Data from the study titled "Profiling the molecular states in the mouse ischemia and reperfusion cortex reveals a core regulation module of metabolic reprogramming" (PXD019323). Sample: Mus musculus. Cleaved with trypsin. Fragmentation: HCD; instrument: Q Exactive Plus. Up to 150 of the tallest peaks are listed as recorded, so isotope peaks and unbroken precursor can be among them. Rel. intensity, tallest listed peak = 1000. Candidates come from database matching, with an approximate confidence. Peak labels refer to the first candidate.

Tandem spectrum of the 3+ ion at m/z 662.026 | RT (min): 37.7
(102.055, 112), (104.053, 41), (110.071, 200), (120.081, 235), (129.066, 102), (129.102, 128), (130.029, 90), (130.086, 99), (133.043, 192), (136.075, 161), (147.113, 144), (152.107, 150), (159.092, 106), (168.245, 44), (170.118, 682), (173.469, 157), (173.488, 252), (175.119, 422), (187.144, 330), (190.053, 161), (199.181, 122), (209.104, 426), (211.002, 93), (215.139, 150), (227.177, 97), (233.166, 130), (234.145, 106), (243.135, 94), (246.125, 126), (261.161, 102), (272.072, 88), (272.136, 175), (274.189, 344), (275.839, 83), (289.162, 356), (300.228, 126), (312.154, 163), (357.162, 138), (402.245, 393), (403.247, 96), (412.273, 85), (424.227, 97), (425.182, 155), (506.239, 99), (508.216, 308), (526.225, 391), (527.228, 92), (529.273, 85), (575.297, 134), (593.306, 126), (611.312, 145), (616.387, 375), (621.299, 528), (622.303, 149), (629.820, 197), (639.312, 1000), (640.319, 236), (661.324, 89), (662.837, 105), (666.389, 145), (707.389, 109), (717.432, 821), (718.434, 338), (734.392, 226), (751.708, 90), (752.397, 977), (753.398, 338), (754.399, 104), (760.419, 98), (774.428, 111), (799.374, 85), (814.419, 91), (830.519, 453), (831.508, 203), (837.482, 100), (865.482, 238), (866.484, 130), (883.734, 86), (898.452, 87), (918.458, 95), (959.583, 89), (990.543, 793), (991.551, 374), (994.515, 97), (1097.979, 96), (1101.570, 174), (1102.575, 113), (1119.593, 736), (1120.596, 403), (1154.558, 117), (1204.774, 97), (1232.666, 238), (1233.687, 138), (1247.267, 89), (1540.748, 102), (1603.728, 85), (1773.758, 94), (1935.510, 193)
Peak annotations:
175.119 → y1
289.162 → y2
402.245 → y3
616.387 → y4
717.432 → y5
830.519 → y6
990.543 → y7
1119.593 → y8
1232.666 → y9
209.104 → b2
425.182 → b4
526.225 → b5
639.312 → b6
752.397 → b7
865.482 → b8
994.515 → b9
1154.558 → b10
272.136 → y2-17
1101.570 → y8-18
508.216 → b5-18
621.299 → b6-18
734.392 → b7-18
837.482 → a8
187.144 → int(TI-28)
199.181 → int(IL-28)
215.139 → int(TI)
227.177 → int(IL)
243.135 → int(IE)
102.055 → Imm-E
110.071 → Imm-H
133.043 → Imm-C(cam)
403.247 → y3 13C
527.228 → b5 13C
622.303 → b6-18 13C
640.319 → b6 13C
718.434 → y5 13C
753.398 → b7 13C
754.399 → b7 13C2
866.484 → b8 13C
991.551 → y7 13C
1102.575 → y8-18 13C
1120.596 → y8 13C
Peptide candidates:
- HATDTILIEC[+57.0215]LTK[+86.0368]INR	0.90
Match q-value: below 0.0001
From protein: Ankyrin-2 (Ank2, Q8C8R3)
Protein positions: 3580-3595
Species: Mus musculus
Neutral mass: 1983.056 Da
Order not fixed by the main ion series: H1-A2, T3-D4